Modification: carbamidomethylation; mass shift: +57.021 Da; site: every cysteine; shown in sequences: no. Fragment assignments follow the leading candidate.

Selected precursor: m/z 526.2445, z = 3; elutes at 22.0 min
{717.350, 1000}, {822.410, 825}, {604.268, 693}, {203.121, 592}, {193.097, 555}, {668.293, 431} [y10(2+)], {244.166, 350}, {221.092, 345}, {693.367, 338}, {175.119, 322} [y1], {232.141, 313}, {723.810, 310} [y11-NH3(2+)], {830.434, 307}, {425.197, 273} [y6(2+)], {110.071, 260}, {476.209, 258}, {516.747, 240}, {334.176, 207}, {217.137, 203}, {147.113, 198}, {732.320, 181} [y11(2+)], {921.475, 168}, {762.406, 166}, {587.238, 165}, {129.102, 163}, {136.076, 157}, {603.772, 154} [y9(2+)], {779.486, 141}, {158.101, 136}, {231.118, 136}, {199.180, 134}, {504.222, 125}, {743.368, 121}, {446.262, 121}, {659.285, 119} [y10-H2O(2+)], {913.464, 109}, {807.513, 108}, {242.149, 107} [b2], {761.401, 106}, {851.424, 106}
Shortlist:
1. IQEELDEEMERR - fairly confident
PTMs: none; Formula: C63H105N19O26S; Calculated mass: 1575.7199 Da; Error: -5.2 ppm; Share of listed intensity explained: 18%; Protein match: Periplakin (PPL, F1N2K8); Location: 1007-1018; Measured neutral mass: 1575.712 Da; Order not shown by the fragments: E4-D6, E7-R11

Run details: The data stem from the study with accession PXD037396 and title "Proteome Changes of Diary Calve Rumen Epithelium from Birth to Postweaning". The biological source of the sample is Bos taurus. The sample: strain: Holstein; material: rumen epithelium. The digesting enzyme was trypsin. Instrument and fragmentation method: Q Exactive HF, HCD.